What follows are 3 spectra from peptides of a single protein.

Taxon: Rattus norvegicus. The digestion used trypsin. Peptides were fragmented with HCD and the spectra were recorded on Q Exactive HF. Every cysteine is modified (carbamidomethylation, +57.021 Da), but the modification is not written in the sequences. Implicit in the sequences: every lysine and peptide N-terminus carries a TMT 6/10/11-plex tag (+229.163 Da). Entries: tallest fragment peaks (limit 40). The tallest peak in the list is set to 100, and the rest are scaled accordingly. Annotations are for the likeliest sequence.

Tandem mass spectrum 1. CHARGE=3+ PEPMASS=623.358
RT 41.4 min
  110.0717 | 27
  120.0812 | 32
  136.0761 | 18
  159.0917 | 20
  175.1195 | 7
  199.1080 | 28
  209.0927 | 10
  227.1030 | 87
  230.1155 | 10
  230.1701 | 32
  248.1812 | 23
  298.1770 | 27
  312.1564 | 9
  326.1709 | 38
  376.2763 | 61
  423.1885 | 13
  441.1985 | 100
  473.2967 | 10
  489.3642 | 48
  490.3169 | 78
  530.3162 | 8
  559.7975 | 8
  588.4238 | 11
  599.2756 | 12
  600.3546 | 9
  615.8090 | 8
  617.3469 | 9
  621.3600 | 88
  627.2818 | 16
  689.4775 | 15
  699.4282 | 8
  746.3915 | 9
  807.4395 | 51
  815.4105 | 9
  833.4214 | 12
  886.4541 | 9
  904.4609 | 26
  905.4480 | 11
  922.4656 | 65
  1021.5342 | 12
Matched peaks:
376.28 y1 +K
489.36 y2 +I
588.42 y3 +V
689.48 y4 +T
530.32 b4
617.35 b5 +S
746.39 b6 +E
833.42 b7 +S
904.46 b8 +A
815.41 b7-H2O
886.45 b8-H2O
230.12 ASA internal
120.08 immonium F
230.17 tag ion
Hits:
1. AASASESAFQTVIK	firm

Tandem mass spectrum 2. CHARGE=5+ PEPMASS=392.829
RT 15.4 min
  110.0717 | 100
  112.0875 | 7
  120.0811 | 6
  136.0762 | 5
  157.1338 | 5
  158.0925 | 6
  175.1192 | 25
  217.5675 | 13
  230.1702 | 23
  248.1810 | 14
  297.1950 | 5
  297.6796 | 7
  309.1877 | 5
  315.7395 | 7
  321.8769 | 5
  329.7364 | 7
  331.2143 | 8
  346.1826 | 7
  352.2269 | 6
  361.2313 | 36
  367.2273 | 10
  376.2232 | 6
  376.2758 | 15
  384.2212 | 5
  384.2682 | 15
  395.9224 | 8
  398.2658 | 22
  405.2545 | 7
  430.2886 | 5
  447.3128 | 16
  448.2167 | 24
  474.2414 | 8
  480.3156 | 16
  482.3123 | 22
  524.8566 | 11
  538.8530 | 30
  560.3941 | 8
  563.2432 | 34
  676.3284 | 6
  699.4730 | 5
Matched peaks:
175.12 y1 +R
448.22 y4 +GSE
563.24 y5 +D
676.33 y6 +I
329.74 b2^2 +KA
398.27 b3^2 +H
482.31 b5^2 +PA
321.88 b5^3
538.85 b6^2 +I
405.25 b7^3 +H
158.09 y1-NH3
110.07 immonium H
112.09 immonium R-NH3
230.17 tag ion
Hits:
1. KAHPAIHAIDGSER	firm

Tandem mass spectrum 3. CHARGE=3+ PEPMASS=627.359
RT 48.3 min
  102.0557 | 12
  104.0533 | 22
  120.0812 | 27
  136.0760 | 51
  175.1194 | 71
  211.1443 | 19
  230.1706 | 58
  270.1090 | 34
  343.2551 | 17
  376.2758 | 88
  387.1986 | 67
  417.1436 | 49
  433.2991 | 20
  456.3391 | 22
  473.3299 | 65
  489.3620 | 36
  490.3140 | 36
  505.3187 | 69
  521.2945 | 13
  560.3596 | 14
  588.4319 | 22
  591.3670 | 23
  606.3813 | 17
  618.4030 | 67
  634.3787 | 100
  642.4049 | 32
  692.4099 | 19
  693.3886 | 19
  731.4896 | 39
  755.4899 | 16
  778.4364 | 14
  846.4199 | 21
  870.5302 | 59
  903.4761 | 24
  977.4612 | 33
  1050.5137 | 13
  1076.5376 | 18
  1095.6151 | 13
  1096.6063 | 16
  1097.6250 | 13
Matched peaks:
376.28 y1 +K
505.32 y2 +E
618.40 y3 +L
731.49 y4 +L
521.29 b3 +SFG
634.38 b4 +L
903.48 b7 +PGD
1050.51 b8 +M[Oxidation]
606.38 a4
270.11 PGD internal
417.14 PGDM[Oxidation] internal
102.06 immonium E
104.05 immonium M
120.08 immonium F
230.17 tag ion
Hits:
1. SFGLPGDM[Oxidation]VLLEK	firm

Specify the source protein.
Laminin subunit alpha 3 (Lama3, A0A1B0GWM3).